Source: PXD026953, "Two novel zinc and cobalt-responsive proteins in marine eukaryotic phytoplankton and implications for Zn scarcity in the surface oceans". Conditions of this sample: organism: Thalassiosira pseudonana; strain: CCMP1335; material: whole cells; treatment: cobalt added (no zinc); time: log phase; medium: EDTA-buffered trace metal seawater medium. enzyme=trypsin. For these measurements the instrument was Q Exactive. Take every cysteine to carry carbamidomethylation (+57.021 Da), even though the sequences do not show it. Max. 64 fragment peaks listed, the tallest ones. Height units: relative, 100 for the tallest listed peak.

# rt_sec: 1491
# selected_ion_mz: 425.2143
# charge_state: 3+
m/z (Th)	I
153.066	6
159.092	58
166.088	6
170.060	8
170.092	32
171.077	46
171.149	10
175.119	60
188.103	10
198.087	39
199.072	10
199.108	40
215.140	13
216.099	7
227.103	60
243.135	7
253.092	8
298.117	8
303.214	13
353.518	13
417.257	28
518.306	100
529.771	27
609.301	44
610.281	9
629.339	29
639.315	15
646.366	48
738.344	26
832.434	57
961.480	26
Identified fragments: 159.092 [Imm-W]; 175.119 [y1]; 188.103 [a2]; 198.087 [b2-H2O]; 199.072 [b2-NH3]; 199.108 [int. PE-CO]; 216.099 [b2]; 227.103 [int. PE]; 303.214 [y2]; 353.518 [y8+++]; 417.257 [y3]; 518.306 [y4]; 529.771 [y8++]; 629.339 [y5-NH3]; 646.366 [y5]; 832.434 [y6]; 961.480 [y7]
Best match: QSPEWQTNKR [high, 99%]
Formula: C54H84N18O18
Calculated monoisotopic mass: 1272.6211 Da
Precursor error: -0.0 ppm
Explained intensity: 72%
Backbone bonds with an ion: 8 of 9
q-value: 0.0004